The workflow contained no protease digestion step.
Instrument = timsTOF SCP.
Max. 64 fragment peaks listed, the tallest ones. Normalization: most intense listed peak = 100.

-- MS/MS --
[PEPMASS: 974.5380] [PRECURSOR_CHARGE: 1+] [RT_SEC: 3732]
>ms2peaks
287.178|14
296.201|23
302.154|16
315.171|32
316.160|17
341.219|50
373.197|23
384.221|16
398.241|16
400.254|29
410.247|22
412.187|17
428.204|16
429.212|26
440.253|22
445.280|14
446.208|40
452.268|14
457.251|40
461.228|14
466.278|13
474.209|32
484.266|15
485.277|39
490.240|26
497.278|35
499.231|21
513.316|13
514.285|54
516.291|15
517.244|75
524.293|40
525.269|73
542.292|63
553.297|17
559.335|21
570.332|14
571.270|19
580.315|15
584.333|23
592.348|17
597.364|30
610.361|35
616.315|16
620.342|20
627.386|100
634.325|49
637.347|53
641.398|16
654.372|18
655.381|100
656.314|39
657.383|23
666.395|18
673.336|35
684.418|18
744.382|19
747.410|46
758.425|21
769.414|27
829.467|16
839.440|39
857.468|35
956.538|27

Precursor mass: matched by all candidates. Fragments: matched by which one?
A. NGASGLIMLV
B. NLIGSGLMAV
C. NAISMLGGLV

B, which is NLIGSGLMAV. Match counts for b and y ions: 2 for A, 8 for B and 3 for C.

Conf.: 99%
Peak labels:
| m/z | ion |
|---|---|
| 302.154 | y3-H2O |
| 315.171 | internal IGSG |
| 341.219 | b3 |
| 373.197 | internal GLMA |
| 398.241 | b4 |
| 485.277 | b5 |
| 525.269 | b6-NH3 |
| 542.292 | b6 |
| 616.315 | y7-H2O |
| 627.386 | a7 |
| 634.325 | y7 |
| 655.381 | b7 |
| 747.410 | y8 |
| 829.467 | a9 |
| 839.440 | b9-H2O |
| 857.468 | b9 |
| 956.538 | precursor-H2O |